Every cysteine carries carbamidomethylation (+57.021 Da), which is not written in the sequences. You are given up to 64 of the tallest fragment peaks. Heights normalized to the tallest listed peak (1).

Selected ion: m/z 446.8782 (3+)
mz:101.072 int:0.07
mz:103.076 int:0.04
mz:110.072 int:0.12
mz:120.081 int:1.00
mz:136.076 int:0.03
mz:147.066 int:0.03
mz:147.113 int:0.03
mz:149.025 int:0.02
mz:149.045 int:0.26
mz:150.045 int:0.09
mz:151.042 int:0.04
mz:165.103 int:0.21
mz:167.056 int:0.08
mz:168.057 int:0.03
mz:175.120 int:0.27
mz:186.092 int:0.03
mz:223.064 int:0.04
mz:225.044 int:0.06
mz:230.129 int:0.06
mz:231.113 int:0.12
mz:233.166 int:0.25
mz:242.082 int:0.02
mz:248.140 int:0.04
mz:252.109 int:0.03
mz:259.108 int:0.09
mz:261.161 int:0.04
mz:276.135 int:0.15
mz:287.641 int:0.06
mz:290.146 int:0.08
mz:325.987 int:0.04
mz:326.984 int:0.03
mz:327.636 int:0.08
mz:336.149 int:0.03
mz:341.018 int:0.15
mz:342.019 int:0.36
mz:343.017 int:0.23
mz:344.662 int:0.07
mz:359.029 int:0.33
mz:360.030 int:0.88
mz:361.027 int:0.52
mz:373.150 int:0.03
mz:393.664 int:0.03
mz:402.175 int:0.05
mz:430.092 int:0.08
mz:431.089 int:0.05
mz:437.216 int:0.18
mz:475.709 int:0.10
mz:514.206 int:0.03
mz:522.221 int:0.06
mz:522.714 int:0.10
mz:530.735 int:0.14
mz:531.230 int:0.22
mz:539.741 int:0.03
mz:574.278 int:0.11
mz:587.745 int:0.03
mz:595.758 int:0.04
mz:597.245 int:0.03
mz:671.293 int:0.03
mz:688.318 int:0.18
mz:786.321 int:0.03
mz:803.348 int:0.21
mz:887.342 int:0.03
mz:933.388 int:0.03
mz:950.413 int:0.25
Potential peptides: {"IFQFDNHFDR": "99%"}
Modifications: none
Monoisotopic mass: 1337.6153 Da
Error: -1.9 ppm
Backbone bonds with an ion: 8 of 9
Source protein: Oxidoreductase (FUG_LOCUS511796, A0A4U9EPK0)
Organism: Gibberella zeae
Observed mass: 1337.613 Da
Order not fixed by the main ion series: I1-F2
Fragment matches:
  175.12 y1
  290.15 y2
  437.22 y3
  574.28 y4
  287.64 y4²⁺
  688.32 y5
  344.66 y5²⁺
  803.35 y6
  402.18 y6²⁺
  950.41 y7
  475.71 y7²⁺
  539.74 y8²⁺
  261.16 b2
  671.29 y5-NH3
  336.15 y5-NH3²⁺
  786.32 y6-NH3
  393.66 y6-NH3²⁺
  933.39 y7-NH3
  530.74 y8-H2O²⁺
  531.23 y8-NH3²⁺
  233.17 a2
  248.14 int FQ-CO
  252.11 int NH
  276.14 int FQ
  514.21 int FDNH
  101.07 imm. Q
  110.07 imm. H
  120.08 imm. F

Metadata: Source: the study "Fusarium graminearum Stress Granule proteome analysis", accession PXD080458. Taxonomy: Fusarium graminearum. Conditions of this sample: extract: stress granule-enriched fraction. Enzyme used for proteolysis: trypsin. The instrument used was Q Exactive.